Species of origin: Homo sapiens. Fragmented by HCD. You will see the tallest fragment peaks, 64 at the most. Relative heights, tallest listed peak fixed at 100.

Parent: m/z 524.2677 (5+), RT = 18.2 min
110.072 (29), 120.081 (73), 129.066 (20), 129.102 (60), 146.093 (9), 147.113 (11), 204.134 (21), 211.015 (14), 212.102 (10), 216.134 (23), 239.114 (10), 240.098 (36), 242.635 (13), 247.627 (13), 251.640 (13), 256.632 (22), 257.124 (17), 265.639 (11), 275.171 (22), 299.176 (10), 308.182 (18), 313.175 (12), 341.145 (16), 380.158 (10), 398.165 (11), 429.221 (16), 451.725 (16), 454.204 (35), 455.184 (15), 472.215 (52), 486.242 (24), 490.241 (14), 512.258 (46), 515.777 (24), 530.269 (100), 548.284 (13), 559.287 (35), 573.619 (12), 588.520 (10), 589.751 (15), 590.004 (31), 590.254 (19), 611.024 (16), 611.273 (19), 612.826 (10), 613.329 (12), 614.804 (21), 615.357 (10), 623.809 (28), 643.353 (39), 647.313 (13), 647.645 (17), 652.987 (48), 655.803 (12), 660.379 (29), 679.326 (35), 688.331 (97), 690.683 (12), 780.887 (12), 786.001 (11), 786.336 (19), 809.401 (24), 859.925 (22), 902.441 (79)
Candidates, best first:
* (+42.01)-SWRGRNTTIKEESKPEQC(+57.02)LAGK: probable, 90%
PTMs: acetylation on the N-terminus and carbamidomethylation on C18; Calculated mass: 2616.3078 Da; Mass error: -2.2 ppm; Share of listed intensity explained: 32%; Backbone bonds with an ion: 9 of 21; Source protein: Phosphatidate phosphatase LPIN1 (LPIN1, Q14693); Residues: 556-577; Order taken from the database: S1-K10, P15-Q17, C18-L19
Ion assignments:
ion	m/z
y12²⁺	688.331
y8	902.441
y1-H2O	129.102
y12-H2O²⁺	679.326
y10²⁺	559.287
y11²⁺	623.809
y9²⁺	515.777
y3	275.171
y2	204.134
y11-H2O²⁺	614.804
y8²⁺	451.725
int(GRNT)	429.221
y5	548.284
b17³⁺	690.683
b10-NH3²⁺	613.329
y1	147.113